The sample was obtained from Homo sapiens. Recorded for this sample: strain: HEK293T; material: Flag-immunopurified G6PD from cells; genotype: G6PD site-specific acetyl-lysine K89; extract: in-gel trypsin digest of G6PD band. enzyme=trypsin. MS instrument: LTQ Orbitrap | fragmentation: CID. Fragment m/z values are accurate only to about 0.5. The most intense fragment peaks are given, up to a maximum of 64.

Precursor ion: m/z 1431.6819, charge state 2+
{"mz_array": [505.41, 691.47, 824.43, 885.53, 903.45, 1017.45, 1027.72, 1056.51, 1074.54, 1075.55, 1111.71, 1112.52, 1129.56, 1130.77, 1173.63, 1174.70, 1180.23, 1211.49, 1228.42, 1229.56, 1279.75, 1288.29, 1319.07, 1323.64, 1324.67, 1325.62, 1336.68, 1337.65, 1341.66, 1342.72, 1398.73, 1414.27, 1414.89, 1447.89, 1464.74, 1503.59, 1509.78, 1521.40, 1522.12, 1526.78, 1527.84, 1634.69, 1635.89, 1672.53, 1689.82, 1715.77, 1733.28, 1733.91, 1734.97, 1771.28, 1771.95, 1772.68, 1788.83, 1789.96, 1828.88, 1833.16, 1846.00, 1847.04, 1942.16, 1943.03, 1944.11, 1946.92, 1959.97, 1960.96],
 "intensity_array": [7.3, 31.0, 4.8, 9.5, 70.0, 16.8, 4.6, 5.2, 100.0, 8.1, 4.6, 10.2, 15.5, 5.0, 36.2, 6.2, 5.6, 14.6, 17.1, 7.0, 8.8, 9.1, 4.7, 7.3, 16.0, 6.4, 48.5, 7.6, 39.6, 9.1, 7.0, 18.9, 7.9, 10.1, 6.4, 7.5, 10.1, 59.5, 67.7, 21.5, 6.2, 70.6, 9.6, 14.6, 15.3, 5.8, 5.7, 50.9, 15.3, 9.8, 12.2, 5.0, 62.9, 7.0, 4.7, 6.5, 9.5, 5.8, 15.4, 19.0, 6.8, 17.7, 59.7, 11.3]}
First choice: C(cam)ISE(me)VQANNVVLGQYVGNPDGEGEATK
Confidence: 0.80
Competing matches: none of these (prob. 0.20)
Assignments:
y5	505.41
y7	691.47
y9	903.45
y10	1017.45
y11	1074.54
y12	1173.63
y13	1336.68
y14	1464.74
y15	1521.40
y16	1634.69
y17	1733.91
y18	1833.16
y19	1946.92
y23²⁺	1180.23
b10	1129.56
b11	1228.42
b12	1341.66
b13	1398.73
b14	1526.78
b15	1689.82
b16	1788.83
b17	1846.00
b18	1959.97
y9-H2O	885.53
y11-H2O	1056.51
y15-H2O	1503.59
y17-H2O	1715.77
b10-H2O	1111.71
b10-NH3	1112.52
b11-NH3	1211.49
b12-H2O	1323.64
b12-NH3	1324.67
b14-NH3	1509.78
b16-NH3	1771.95
b17-NH3	1828.88
b18-H2O	1942.16
y11 isotope	1075.55
y12 isotope	1174.70
b11 isotope	1229.56
b12-NH3 isotope	1325.62
y13 isotope	1337.65
b12 isotope	1342.72
b14 isotope	1527.84
y17 isotope	1734.97
b16 isotope	1789.96
b17 isotope	1847.04
b18 isotope	1960.96